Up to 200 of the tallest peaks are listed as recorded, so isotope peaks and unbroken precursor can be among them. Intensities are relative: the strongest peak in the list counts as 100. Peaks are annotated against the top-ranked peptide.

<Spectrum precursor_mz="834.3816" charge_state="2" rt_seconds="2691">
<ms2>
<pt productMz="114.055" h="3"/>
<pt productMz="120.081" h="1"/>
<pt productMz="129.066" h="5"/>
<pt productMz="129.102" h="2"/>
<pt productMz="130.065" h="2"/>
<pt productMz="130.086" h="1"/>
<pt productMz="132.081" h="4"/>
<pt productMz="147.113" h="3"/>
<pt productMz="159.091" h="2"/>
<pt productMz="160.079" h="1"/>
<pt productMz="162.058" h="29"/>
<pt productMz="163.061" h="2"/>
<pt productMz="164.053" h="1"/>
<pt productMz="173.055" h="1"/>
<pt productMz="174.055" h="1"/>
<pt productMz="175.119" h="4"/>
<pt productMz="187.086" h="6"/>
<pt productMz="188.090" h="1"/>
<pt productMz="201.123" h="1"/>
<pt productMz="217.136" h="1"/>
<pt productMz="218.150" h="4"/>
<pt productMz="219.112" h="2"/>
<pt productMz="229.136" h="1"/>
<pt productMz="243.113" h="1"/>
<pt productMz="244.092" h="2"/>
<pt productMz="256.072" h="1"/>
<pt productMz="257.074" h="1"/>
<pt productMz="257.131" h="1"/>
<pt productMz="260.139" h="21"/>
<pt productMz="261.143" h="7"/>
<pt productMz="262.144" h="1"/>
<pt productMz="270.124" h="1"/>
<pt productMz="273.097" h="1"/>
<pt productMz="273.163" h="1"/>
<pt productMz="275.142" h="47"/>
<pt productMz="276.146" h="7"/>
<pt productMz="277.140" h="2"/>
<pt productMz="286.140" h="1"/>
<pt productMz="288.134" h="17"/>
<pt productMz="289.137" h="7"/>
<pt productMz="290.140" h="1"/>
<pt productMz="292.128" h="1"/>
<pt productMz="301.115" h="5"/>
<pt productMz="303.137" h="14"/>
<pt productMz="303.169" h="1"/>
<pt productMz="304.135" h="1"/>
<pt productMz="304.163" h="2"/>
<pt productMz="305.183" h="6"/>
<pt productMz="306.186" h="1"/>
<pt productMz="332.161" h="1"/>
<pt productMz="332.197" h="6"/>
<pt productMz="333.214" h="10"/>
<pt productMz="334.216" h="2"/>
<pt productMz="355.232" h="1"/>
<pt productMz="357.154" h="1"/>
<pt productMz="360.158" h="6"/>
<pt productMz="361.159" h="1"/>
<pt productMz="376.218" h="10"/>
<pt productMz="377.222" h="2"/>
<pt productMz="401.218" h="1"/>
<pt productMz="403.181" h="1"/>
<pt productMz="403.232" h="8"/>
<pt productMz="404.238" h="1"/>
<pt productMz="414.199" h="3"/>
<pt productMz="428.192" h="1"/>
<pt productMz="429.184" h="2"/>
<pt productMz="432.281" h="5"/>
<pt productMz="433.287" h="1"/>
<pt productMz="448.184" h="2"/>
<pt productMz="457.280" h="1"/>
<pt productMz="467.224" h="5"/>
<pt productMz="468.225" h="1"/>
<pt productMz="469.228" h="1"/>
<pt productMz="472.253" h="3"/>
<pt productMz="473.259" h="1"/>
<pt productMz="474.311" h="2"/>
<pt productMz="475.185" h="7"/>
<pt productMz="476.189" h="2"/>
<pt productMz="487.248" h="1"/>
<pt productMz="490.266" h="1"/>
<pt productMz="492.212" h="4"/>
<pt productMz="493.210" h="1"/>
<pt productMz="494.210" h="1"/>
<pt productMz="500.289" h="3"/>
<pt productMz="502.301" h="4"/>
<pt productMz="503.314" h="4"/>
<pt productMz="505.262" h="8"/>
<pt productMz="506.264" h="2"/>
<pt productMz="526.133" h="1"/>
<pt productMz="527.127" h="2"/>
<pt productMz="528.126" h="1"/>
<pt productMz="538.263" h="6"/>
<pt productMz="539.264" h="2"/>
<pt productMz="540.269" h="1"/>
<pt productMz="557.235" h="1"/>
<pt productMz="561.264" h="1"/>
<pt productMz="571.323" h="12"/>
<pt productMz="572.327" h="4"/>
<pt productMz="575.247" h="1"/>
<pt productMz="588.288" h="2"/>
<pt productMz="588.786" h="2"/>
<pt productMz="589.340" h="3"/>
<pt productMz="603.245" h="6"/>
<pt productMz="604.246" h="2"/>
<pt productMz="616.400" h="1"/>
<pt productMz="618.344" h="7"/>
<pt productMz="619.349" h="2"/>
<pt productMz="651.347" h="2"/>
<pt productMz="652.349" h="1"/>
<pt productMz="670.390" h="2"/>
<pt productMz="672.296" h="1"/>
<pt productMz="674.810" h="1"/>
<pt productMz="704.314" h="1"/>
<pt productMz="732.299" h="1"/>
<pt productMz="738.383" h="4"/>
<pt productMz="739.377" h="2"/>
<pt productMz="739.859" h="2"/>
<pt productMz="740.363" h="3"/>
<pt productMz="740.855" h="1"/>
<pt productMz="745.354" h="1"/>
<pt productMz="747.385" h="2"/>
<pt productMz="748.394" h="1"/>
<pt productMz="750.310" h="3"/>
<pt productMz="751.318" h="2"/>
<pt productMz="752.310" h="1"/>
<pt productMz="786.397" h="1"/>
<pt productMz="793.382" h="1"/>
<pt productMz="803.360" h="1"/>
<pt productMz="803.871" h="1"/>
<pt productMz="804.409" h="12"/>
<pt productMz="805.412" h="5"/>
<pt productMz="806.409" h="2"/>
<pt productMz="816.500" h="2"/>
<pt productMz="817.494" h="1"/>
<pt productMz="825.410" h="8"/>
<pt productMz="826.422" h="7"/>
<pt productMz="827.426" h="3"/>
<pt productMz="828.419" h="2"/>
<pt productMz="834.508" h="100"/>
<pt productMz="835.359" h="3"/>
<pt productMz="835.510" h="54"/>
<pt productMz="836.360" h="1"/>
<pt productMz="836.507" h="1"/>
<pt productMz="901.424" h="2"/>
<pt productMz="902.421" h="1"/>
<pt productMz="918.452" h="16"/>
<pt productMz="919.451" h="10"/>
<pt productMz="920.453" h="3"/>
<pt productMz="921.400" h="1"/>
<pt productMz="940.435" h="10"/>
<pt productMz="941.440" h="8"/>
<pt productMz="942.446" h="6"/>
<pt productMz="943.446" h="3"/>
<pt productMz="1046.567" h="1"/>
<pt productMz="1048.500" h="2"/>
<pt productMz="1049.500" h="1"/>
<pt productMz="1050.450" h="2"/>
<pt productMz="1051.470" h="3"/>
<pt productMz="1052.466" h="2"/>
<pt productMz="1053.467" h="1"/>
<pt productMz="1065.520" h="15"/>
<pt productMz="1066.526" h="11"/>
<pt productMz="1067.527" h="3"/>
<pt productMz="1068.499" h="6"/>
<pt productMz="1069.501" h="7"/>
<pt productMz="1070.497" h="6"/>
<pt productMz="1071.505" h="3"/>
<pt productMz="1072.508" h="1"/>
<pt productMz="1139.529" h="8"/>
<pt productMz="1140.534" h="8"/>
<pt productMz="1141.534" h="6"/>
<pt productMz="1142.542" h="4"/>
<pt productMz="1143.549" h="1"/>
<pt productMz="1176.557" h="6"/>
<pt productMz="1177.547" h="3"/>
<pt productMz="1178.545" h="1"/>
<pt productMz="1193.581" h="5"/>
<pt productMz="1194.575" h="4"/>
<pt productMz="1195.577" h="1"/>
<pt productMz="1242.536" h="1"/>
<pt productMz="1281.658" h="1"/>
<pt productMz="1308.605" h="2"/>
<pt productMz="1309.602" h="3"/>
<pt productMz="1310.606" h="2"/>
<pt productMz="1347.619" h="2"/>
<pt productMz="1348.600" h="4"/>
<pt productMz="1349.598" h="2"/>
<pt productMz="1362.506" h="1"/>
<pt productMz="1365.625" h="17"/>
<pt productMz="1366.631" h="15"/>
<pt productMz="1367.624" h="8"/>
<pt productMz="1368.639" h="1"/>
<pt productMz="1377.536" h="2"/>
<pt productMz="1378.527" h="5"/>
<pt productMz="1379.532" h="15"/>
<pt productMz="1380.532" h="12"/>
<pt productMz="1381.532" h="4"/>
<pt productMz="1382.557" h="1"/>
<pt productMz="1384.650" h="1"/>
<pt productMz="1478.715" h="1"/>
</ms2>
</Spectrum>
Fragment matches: y1 +K = 147.113 | y2 +A = 218.150 | y3 +S = 305.183 | y4 +A = 376.218 | y5 +E = 505.262 | y6 +L = 618.344 | y7 +E = 747.385 | y8 +G = 804.409 | y9 +N = 918.452 | y10 +F = 1065.520 | y11 +Q = 1193.581 | y12 +D = 1308.605 | y13 +G = 1365.625 | y14 +L = 1478.715 | y14++ = 739.859 | b2 +(ac)-M(ox)L = 303.137 | b3 +G = 360.158 | b4 +D = 475.185 | b5 +Q = 603.245 | b6 +F = 750.310 | y1-H2O = 129.102 | y1-NH3 = 130.086 | y2-NH3 = 201.123 | y5-H2O = 487.248 | y8-H2O = 786.397 | y9-NH3 = 901.424 | y10-NH3 = 1048.500 | y11-NH3 = 1176.557 | y11-H2O++ = 588.288 | y13-H2O = 1347.619 | y13-NH3 = 1348.600 | y13-NH3++ = 674.810 | b6-H2O = 732.299 | a1 = 162.058 | a2 = 275.142 | a3 = 332.161 | a5 = 575.247 | int GD = 173.055 | int DQ = 244.092 | int LGD = 286.140 | int GDQ = 301.115 | int LGDQ = 414.199 | int GDQF = 448.184 | F immonium = 120.081 | a1 iso1 = 163.061 | a2 iso1 = 276.146 | y3 iso1 = 306.186 | b3 iso1 = 361.159 | y4 iso1 = 377.222 | b4 iso1 = 476.189 | y5 iso1 = 506.264 | y11-H2O++ iso1 = 588.786 | b5 iso1 = 604.246 | y6 iso1 = 619.349 | y14++ iso1 = 740.363 | y7 iso1 = 748.394 | b6 iso1 = 751.318 | y8 iso1 = 805.412 | y8 iso2 = 806.409 | y9-NH3 iso1 = 902.421 | y9 iso1 = 919.451 | y9 iso2 = 920.453 | y10-NH3 iso1 = 1049.500 | y10 iso1 = 1066.526 | y10 iso2 = 1067.527 | y11 iso1 = 1194.575 | y11 iso2 = 1195.577 | y12 iso1 = 1309.602 | y12 iso2 = 1310.606 | y13-NH3 iso1 = 1349.598 | y13 iso1 = 1366.631 | y13 iso2 = 1367.624 | y13 iso3 = 1368.639
Match: (ac)-M(ox)LGDQFNGELEASAK
Match probability: 99%
Modified residues: acetylation on the N-terminus and oxidation on M1
Monoisotopic mass: 1666.7509 Da
Precursor error: -1.3 ppm
Explained intensity: 40%
Bond coverage: 14 of 14
Order not shown by the fragments: none

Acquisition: Derived from Homo sapiens. Cleaved with trypsin. Tandem mass spectra were obtained by HCD.